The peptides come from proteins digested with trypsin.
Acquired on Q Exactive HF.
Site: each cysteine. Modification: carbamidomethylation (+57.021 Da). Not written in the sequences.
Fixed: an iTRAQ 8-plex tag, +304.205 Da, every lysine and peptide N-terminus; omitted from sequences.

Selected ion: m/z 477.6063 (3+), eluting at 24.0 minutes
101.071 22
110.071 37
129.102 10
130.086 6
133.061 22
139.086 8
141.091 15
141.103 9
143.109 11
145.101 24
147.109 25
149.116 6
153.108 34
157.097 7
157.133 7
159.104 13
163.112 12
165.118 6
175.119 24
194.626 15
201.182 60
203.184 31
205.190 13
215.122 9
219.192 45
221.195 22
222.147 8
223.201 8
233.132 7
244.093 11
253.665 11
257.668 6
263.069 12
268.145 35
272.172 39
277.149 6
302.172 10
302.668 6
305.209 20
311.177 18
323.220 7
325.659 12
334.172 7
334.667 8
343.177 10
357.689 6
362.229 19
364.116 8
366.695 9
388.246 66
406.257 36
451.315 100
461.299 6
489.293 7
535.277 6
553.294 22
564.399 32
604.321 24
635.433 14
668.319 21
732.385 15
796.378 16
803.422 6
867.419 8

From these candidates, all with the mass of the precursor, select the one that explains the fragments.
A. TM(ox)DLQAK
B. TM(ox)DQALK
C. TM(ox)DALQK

It is B, TM(ox)DQALK.

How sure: 99%
Explained peaks: 101.071 Q immonium; 305.209 cleaved tag; 406.257 b1; 451.315 y1; 489.293 b2-CH4SO; 535.277 b2-H2O; 553.294 b2; 564.399 y2; 604.321 b3-CH4SO; 635.433 y3; 668.319 b3; 796.378 b4; 867.419 b5